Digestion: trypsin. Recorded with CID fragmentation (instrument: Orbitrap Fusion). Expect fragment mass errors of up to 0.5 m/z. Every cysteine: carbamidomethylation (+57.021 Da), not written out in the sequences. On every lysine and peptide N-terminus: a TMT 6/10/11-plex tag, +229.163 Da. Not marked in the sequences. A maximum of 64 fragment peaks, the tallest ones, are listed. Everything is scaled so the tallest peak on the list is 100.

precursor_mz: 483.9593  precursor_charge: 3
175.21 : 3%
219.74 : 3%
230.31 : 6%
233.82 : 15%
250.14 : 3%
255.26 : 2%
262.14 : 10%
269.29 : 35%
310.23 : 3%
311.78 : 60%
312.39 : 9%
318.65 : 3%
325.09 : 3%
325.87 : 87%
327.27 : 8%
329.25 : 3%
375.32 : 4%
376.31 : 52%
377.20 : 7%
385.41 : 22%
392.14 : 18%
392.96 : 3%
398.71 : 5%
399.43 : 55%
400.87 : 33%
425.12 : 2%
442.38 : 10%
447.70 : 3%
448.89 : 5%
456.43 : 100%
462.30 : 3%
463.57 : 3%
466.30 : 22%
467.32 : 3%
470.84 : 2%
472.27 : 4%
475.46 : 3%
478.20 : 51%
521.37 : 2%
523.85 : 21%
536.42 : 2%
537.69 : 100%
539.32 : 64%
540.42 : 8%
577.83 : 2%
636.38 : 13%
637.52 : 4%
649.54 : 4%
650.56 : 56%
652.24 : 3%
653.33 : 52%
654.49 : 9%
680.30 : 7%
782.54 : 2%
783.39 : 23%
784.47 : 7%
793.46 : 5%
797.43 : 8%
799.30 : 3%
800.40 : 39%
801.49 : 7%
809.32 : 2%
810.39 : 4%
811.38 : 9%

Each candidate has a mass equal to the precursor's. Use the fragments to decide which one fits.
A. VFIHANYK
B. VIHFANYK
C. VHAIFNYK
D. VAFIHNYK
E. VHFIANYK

C, sequence VHAIFNYK. In terms of matched b and y ions, the counts are 9 for A, 10 for B, 16 for C, 9 for D and 11 for E.

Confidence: 0.99
Fragment ions: 233.82 -> b(2)++; 269.29 -> b(3)++; 325.87 -> b(4)++; 327.27 -> y(3)++; 329.25 -> b(1); 376.31 -> y(1); 377.20 -> y(1) 13C; 399.43 -> b(5)++; 400.87 -> y(4)++; 456.43 -> b(6)++; 466.30 -> b(2); 467.32 -> b(2) 13C; 478.20 -> p-H2O+++; 521.37 -> y(2)-H2O; 537.69 -> b(7)++; 539.32 -> y(2); 540.42 -> y(2) 13C; 636.38 -> y(3)-NH3; 637.52 -> y(3)-NH3 13C; 650.56 -> b(4); 653.33 -> y(3); 654.49 -> y(3) 13C; 783.39 -> y(4)-NH3; 784.47 -> y(4)-NH3 13C; 797.43 -> b(5); 800.40 -> y(4); 801.49 -> y(4) 13C